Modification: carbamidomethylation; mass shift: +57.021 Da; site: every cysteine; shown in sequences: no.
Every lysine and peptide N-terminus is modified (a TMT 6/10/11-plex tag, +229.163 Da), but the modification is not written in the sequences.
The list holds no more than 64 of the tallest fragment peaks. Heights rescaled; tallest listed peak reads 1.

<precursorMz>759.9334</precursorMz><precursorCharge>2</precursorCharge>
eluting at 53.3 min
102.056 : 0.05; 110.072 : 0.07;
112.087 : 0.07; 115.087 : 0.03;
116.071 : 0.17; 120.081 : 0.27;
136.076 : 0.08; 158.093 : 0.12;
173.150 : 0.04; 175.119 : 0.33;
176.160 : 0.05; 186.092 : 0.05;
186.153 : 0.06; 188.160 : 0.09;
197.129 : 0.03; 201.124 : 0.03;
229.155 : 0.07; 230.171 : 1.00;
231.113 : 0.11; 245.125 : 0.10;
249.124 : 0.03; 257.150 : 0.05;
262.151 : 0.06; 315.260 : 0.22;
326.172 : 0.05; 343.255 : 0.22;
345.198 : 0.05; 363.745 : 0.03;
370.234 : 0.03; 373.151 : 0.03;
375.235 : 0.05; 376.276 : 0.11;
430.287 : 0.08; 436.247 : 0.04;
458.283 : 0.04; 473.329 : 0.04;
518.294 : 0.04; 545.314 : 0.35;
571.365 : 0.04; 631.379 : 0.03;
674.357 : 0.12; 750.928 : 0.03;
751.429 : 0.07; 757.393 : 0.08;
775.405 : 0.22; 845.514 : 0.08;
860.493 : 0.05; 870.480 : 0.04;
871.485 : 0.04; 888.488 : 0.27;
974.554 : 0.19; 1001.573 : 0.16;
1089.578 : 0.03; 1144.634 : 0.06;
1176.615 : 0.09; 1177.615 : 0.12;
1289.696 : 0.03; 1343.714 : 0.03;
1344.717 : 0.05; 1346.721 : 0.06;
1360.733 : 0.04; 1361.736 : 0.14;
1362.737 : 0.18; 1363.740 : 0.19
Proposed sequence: LSDETLLE[+14.0157]ISR (90%)
Mods: methylation on E8; Formula: C63[13C]4H116N15[15N]O23; Theoretical neutral mass: 1517.8504 Da; Share of listed intensity explained: 66%; Cleavages seen: 10 of 10; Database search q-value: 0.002; Taxon: Mus musculus; Neutral mass: 1517.852 Da
Peak annotations:
- 230.171: intact tag
- 545.314: b3
- 175.119: y1
- 888.488: b6
- 315.260: a1
- 343.255: b1
- 775.405: b5
- 974.554: y8
- 1001.573: b7
- 674.357: b4
- 158.093: y1-NH3
- 1177.615: y10 isotope
- 245.125: y2-NH3
- 1176.615: y10
- 430.287: b2
- 757.393: b5-H2O
- 845.514: y7
- 229.155: int. LE[+14.0157]-CO
- 112.087: immonium R-NH3
- 1144.634: b8
- 262.151: y2
- 375.235: y3
- 860.493: a6
- 102.056: immonium E
- 257.150: int. LE[+14.0157]
- 518.294: y4
- 871.485: b6-H2O isotope
- 870.480: b6-H2O
- 631.379: y5
- 1089.578: y9
- 370.234: int. LLE[+14.0157]
- 201.124: int. IS
- 750.928: p-H2O^2

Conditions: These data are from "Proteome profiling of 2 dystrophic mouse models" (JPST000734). The sample was sourced from Mus musculus. The sample: strain: C57BL/6 background; material: tibialis anterior muscle; health: mixed: healthy and Duchenne muscular dystrophy models; multiplexed genotypes: wild type, mdx, mdx52 (3 mice each); fraction: IEF fraction 32. The proteins underwent trypsin digestion. The instrument was Q Exactive, and the fragmentation method was HCD.